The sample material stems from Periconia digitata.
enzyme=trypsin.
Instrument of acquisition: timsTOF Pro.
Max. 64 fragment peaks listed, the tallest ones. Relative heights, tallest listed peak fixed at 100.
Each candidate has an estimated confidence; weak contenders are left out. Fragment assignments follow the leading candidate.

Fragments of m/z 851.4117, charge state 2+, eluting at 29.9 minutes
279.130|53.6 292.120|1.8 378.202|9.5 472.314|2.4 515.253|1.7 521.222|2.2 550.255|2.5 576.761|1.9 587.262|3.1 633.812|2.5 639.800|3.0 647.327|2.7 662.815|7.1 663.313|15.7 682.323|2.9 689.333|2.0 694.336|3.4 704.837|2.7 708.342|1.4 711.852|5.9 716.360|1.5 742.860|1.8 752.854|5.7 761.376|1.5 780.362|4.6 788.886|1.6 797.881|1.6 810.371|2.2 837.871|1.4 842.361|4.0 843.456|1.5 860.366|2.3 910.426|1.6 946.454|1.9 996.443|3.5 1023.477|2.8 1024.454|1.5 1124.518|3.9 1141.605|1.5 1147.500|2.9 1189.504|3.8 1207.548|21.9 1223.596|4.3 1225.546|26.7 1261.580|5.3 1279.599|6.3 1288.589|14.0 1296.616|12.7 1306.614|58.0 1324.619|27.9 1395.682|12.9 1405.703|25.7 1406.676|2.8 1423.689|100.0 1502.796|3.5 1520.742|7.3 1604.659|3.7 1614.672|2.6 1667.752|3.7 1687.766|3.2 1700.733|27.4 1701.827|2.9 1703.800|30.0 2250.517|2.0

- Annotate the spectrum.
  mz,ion
279.130,y2
378.202,y3
515.253,b5
780.362,b7
1023.477,b9
1124.518,b10
1225.546,b11
1324.619,b12
662.815,b12++
1423.689,b13
1520.742,b14
1207.548,b11-H2O
1306.614,b12-H2O
1405.703,b13-H2O
1406.676,b13-NH3

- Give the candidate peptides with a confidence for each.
  1) GTGIWQHENTTVVPY (prob. 99%)

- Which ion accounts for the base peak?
  For m/z 1423.689, the assignment is b13: the first 13 residues (GTGIWQHENTTVV), charge 1+.

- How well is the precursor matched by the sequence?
  The calculated m/z is 851.4152, so the error is -4.1 ppm.

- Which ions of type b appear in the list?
  b5, b7, b9, b10, b11, b12, b13 and b14.

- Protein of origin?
  Translation initiation factor IF2/IF5 domain-containing protein (PDIGIT_LOCUS6869, A0A9W4UD54), residues 129 to 143.